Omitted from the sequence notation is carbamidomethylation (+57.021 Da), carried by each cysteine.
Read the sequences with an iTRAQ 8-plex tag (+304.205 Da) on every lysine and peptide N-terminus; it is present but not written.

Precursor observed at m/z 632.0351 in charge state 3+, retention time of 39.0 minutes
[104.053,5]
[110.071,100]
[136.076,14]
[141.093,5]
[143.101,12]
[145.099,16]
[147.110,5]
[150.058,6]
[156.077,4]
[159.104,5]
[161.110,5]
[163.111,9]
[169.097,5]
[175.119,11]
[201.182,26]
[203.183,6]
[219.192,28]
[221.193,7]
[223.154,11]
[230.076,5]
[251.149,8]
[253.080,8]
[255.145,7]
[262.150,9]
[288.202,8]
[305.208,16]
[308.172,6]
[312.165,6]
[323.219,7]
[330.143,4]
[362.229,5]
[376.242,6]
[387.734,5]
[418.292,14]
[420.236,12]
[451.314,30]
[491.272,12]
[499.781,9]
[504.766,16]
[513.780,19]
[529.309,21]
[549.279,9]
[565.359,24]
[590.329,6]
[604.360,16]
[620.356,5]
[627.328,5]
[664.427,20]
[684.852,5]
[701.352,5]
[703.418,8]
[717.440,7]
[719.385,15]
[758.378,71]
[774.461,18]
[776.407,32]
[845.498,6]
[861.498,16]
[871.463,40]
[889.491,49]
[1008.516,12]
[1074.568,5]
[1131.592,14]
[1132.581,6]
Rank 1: LGELGAGN[+0.9840]GGVVNK, probability 0.95
Modified residues: deamidation on N8 | Theoretical neutral mass: 1893.0781 Da | Error: +2.8 ppm | Share of listed intensity explained: 19% | Backbone bonds with an ion: 10 of 13 | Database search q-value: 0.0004 | Observed mass: 1893.083 Da
Assignments: 451.314: y1; 565.359: y2; 664.427: y3; 418.292: b1; 604.360: b3; 717.440: b4; 774.461: b5; 845.498: b6; 1074.568: b9; 1131.592: b10; 305.208: whole tag

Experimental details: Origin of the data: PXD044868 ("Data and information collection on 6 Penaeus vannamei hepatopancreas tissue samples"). Species sampled: Penaeus vannamei. The digest was prepared with trypsin. Data were collected on Q Exactive HF.